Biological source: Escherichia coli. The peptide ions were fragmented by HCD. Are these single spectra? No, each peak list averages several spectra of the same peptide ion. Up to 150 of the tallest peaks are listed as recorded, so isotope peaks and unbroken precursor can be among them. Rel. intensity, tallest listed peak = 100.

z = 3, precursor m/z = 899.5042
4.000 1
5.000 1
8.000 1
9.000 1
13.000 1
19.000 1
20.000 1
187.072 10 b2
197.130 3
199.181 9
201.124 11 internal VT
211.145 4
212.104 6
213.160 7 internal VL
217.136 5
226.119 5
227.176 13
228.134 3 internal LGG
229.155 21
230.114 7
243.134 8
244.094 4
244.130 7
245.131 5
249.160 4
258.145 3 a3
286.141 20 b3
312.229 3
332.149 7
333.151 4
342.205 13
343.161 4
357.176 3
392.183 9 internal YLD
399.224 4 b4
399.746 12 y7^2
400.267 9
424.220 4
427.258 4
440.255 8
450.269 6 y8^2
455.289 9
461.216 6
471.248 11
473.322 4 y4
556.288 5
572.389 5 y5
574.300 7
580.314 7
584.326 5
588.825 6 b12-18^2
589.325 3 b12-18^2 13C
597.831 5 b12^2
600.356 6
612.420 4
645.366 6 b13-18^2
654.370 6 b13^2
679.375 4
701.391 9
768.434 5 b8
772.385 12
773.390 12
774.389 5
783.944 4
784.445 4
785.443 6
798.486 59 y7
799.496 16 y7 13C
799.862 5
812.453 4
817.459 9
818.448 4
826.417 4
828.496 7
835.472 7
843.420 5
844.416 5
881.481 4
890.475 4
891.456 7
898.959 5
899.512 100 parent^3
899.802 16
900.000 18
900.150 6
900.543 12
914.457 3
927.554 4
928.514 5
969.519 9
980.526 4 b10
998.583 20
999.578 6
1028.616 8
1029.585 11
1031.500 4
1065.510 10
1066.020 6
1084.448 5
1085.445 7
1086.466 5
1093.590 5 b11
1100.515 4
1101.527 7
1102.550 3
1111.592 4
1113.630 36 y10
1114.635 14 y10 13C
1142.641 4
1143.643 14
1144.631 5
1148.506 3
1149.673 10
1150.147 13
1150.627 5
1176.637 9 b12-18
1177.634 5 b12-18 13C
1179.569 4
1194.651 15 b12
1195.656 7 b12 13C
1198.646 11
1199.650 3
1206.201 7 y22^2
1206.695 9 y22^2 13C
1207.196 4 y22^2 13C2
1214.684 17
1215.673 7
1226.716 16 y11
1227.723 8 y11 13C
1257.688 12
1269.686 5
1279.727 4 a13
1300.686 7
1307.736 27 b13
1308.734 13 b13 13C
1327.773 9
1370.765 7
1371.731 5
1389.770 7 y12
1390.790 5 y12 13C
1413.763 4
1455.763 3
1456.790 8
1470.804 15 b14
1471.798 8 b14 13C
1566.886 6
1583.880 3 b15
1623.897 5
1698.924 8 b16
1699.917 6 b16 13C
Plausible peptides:
1. DAVLGGVRPDLTLYLDVTPEVGLKR, probability 99%
Modifications: none
Molecular formula: C121H202N32O37
Explained intensity: 44%
Bond coverage: 15 of 24
Order not shown by the fragments: D1-A2, G5-R8, P9-D10, P19-E20, G22-R25